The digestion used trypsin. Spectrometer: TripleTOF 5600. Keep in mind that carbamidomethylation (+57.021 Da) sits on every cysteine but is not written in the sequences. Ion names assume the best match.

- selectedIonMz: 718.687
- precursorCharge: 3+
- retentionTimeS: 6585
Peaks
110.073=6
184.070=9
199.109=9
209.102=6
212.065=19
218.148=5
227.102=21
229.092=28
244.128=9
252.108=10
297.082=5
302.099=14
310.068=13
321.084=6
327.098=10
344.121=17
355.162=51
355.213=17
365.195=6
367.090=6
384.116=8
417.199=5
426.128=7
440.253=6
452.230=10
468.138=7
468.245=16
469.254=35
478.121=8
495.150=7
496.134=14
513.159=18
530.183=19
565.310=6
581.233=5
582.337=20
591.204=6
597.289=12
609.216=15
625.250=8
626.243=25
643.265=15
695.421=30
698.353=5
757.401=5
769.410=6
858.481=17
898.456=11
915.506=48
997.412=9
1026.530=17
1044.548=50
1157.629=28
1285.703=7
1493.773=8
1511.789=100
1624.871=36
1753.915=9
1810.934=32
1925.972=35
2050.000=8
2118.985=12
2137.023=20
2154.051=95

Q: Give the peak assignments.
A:
* 218.148 = y2 +AK
* 355.213 = y3 +H
* 469.254 = y4 +N
* 582.337 = y5 +I
* 695.421 = y6 +L
* 858.481 = y7 +Y
* 915.506 = y8 +G
* 1044.548 = y9 +E
* 1157.629 = y10 +L
* 1285.703 = y11 +Q
* 1511.789 = y13 +PE
* 1624.871 = y14 +L
* 1753.915 = y15 +E
* 1810.934 = y16 +G
* 1925.972 = y17 +D
* 229.092 = b2 +NN
* 344.121 = b3 +D
* 530.183 = b5 +GE
* 643.265 = b6 +L
* 997.412 = b9 +PEQ
* 452.230 = y4-NH3
* 565.310 = y5-NH3
* 1026.530 = y9-H2O
* 1493.773 = y13-H2O
* 212.065 = b2-NH3
* 327.098 = b3-NH3
* 384.116 = b4-NH3
* 513.159 = b5-NH3
* 625.250 = b6-H2O
* 626.243 = b6-NH3
* 2154.051 = p
* 199.109 = int. PE-CO
* 209.102 = int. HA
* 227.102 = int. PE
* 252.108 = int. NH
* 302.099 = int. DGE
* 355.162 = int. PEQ
* 365.195 = int. INH
* 468.245 = int. LPEQ
* 597.289 = int. PEQLE
* 110.073 = Imm-H

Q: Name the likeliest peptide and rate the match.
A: {"NNDGELPEQLEGYLINHAK": 0.99}

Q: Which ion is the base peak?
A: The ion y13 accounts for m/z 1511.789: the last 13 residues (PEQLEGYLINHAK), charge 1+.

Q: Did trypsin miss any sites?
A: No.